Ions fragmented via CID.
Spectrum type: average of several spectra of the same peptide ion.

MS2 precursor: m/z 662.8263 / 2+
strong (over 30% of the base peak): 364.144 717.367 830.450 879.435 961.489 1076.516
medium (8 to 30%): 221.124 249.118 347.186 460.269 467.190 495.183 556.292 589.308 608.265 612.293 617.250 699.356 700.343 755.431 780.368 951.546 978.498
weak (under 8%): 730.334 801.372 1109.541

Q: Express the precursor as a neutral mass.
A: Evaluating 2 × (m/z − 1.00728) gives 1323.638 Da.

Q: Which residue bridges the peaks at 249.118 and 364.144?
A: Delta = 115.026; match: aspartate (D) (residue mass 115.027).

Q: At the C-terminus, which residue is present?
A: Lysine, symbol K.

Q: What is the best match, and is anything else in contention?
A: TFDMIQEIAEK, almost certain, 99%

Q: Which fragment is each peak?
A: 221.12: a2, 249.12: b2, 347.19: y3, 364.14: b3, 460.27: y4, 467.19: a4, 495.18: b4, 589.31: y5, 608.27: b5, 612.29: y10²⁺, 699.36: y6-H2O, 700.34: y6-NH3, 717.37: y6, 830.45: y7, 961.49: y8, 1076.52: y9